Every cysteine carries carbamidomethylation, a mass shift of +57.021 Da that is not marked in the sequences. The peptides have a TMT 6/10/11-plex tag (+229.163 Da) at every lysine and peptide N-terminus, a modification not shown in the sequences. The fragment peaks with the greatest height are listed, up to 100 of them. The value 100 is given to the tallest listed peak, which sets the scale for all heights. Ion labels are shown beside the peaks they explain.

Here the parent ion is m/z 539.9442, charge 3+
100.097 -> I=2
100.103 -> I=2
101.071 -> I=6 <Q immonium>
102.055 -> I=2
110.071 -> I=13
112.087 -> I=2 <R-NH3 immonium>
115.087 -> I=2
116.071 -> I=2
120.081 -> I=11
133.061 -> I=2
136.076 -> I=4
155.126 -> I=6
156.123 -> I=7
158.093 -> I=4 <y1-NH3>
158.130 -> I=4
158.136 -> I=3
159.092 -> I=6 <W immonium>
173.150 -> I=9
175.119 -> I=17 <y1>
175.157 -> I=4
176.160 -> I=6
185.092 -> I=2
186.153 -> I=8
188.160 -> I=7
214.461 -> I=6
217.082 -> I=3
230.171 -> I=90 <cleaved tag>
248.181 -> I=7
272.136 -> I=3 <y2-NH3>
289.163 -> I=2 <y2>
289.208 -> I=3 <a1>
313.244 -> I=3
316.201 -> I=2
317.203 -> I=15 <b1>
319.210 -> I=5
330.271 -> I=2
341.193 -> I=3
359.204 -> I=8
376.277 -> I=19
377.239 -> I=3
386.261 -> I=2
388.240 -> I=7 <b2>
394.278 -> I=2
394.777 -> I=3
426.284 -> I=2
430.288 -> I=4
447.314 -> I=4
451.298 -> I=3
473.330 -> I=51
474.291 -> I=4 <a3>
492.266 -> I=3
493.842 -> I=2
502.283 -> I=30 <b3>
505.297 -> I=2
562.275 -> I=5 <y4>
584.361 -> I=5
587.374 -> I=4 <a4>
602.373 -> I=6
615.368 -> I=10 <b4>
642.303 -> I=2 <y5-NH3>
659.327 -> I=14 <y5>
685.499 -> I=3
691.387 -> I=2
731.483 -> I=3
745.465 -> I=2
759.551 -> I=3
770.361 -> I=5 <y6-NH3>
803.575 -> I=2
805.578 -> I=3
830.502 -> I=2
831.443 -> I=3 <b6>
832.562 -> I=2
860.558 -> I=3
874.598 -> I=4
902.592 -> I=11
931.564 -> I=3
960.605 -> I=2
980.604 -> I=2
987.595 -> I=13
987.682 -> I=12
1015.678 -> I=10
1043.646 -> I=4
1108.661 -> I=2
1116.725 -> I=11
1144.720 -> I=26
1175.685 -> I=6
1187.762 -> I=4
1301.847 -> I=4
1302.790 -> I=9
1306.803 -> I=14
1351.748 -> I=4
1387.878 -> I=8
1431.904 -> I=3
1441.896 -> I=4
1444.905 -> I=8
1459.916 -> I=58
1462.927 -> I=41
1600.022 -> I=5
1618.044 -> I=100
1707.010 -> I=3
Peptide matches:
1. SANLTDQPSWNR - 0.90
Chemical formula: C66[13C]4H109N20[15N]O23
Calculated mass: 1616.8110 Da
Taxon: Homo sapiens
Observed mass: 1616.811 Da

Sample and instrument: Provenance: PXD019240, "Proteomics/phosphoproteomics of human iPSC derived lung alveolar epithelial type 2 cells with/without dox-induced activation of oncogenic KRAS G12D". The material is from Homo sapiens. The sample: strain: iPSC line with NKX2-1 GFP and SFTPC tdTomato reporters; material: iPSC-derived alveolar epithelial type 2 cells; genotype: doxycycline-inducible KRAS G12D in AAVS1; extract: whole proteome; tmt mix: doxycycline vs vehicle. Proteins were proteolysed with trypsin. The instrument used was Q Exactive HF-X. The software merged each recognised isotope cluster into one peak at charge 1.